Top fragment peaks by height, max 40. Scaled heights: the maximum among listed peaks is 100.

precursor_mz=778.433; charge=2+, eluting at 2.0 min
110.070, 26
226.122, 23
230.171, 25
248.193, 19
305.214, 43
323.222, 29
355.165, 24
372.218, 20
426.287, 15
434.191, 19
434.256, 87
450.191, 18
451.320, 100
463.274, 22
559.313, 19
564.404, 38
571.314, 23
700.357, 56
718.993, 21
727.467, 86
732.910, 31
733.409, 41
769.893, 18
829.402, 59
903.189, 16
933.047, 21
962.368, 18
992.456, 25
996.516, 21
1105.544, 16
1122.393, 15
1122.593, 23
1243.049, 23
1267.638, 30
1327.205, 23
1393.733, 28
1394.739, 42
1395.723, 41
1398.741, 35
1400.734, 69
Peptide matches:
1. [+304.2071]-EHEEYLK[+304.2071] [99%]
Molecular formula: C58[13C]14H112N12[15N]4O21; Explained intensity: 44%; Source protein: DDRGK domain-containing protein 1 (DDRGK1, Q96HY6); Residues: 185-191; Taxon: Homo sapiens; Observed mass: 1554.851 Da
Marked peaks: 451.320 y1, 564.404 y2, 727.467 y3, 1122.593 y6, 434.256 b1, 571.314 b2, 700.357 b3, 829.402 b4, 992.456 b5, 1105.544 b6, 110.070 H immonium, 305.214 whole tag

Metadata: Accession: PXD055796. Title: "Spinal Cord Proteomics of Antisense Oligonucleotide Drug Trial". In terms of species, the sample is from Homo sapiens. Conditions of this sample: run type: fraction series; material: spinal cord tissue; extract: high-pH reversed-phase peptide fraction; fraction: 49. The digestion used trypsin. The fragmentation method was HCD, and the measurements were made on Orbitrap Astral.